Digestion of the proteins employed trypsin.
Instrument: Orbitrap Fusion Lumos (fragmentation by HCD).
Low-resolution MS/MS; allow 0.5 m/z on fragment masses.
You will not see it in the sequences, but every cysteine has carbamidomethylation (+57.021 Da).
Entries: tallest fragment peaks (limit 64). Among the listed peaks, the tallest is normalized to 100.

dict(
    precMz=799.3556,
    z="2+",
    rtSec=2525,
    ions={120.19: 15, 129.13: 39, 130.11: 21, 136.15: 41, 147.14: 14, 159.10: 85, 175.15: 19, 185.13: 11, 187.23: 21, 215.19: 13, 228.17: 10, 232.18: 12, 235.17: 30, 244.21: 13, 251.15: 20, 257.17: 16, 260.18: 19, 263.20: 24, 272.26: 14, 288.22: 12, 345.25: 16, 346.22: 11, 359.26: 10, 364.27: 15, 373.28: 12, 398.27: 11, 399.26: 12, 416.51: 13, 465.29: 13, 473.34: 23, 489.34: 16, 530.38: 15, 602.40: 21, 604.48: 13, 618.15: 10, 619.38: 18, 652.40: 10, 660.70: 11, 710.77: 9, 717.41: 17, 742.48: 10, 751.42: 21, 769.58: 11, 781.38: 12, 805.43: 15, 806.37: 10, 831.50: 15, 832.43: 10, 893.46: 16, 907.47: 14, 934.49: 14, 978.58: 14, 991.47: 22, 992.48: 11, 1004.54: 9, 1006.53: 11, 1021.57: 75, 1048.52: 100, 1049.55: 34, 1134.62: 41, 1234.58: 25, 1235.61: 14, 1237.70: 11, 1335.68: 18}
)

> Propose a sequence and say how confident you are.
VYTWGCNDEGALGR
Match confidence: confident

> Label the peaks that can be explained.
136.15 is immonium Y | 159.10 is immonium W | 175.15 is y1 | 215.19 is y2-NH3 | 232.18 is y2 | 235.17 is a2 | 263.20 is b2 | 345.25 is y3 | 359.26 is y7^2+ | 364.27 is b3 | 398.27 is y4-H2O | 399.26 is y4-NH3 | 416.51 is y8^2+ or y4 | 473.34 is y5 | 602.40 is y6 | 717.41 is y7 | 831.50 is y8 | 832.43 is y8 isotope | 991.47 is y9 | 992.48 is y9 isotope | 1048.52 is y10 | 1049.55 is y10 isotope | 1234.58 is y11 | 1235.61 is y11 isotope | 1335.68 is y12

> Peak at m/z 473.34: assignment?
m/z 473.34 is labelled y5, which refers to the last 5 residues (GALGR), charge 1+.

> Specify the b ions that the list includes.
b2 and b3.

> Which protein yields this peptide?
RCC1-like domain-containing protein (A0A913X036), residues 97 to 110.